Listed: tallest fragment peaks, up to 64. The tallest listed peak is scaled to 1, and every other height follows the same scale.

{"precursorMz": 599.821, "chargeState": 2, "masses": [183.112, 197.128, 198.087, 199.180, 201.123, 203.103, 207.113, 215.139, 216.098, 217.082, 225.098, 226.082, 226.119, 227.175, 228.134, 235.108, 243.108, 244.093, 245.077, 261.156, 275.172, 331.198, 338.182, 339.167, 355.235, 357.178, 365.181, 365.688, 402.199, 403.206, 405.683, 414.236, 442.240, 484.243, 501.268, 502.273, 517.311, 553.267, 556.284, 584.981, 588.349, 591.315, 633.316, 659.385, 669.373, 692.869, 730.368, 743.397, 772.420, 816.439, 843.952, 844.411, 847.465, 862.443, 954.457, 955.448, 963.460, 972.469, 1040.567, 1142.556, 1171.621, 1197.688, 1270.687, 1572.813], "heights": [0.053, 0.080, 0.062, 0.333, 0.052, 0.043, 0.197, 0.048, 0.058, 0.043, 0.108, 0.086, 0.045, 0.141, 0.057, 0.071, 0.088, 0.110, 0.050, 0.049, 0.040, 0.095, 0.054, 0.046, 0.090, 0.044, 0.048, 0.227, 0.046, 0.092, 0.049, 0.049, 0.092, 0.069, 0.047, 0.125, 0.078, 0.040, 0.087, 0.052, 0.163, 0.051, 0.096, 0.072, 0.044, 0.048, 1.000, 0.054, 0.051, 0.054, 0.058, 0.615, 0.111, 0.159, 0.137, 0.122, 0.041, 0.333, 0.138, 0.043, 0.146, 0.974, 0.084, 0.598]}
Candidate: LLQNPMVNNR - 0.99
Molecular formula: C50H87N17O15S | Bond coverage: 6 of 9 | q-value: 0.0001 | Organism: Saccharomyces cerevisiae
Peak identities:
a2+ 199.180
b2+ 227.175
b3+ 355.235
y6-NH3++ 357.178
y6++ 365.688
y3+ 403.206
y4+ 502.273
prec-NH3++ 591.315
y5+ 633.316
y6+ 730.368
y7+ 844.411
y8-NH3+ 955.448
y8+ 972.469

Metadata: Sample from Saccharomyces cerevisiae. The study asks whether structural motifs in yeast nucleoporins drive co-translational assembly of nuclear pore subcomplexes. Quantitative mass spectrometry of StrepII-tagged Nsp1 pull-downs compared complex composition between Nup57 wild-type and Nup57 mutant strains (alpha-beta domain deletion and CCS1 chimeras with Nup82). Sample details: material: affinity pull-down eluate. Proteins were proteolysed with trypsin. Spectra were acquired on Orbitrap Fusion Lumos. Fragment peaks have been charge-reduced to 1+ wherever their charge could be determined.